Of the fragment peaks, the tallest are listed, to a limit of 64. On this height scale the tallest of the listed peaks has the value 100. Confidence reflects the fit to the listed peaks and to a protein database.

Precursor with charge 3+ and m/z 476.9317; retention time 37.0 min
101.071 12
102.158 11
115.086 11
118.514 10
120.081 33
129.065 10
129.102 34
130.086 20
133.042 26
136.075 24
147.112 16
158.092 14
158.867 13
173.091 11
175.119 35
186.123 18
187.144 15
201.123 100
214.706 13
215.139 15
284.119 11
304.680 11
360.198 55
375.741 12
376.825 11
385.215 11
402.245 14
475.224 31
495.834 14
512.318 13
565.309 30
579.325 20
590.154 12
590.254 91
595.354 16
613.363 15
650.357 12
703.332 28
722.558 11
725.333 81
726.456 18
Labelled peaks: 175.12 -> y(1) | 360.20 -> y(4) | 475.22 -> y(5) | 590.25 -> y(6) | 703.33 -> y(7) | 186.12 -> b(2) | 512.32 -> b(5) | 613.36 -> b(6) | 726.46 -> b(7) | 158.09 -> y(1)-NH3 | 595.35 -> b(6)-H2O
Proposed sequence: GKINVTILDDAGGR [almost certain]
Mods: none; Mass error: +0.0 ppm; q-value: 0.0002; Protein match: Uncharacterized protein (ASPBRDRAFT_179032, A0A1L9UH85); Precursor neutral mass: 1427.773 Da

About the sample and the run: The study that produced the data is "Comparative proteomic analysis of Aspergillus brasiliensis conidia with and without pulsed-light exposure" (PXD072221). The analysed material came from Aspergillus brasiliensis CBS 101740. Experimental condition: strain: CBS 101740; material: conidia; treatment: pulsed light; dose: 1.24 J/cm2. The protease here was trypsin. Acquisition instrument: Q Exactive HF.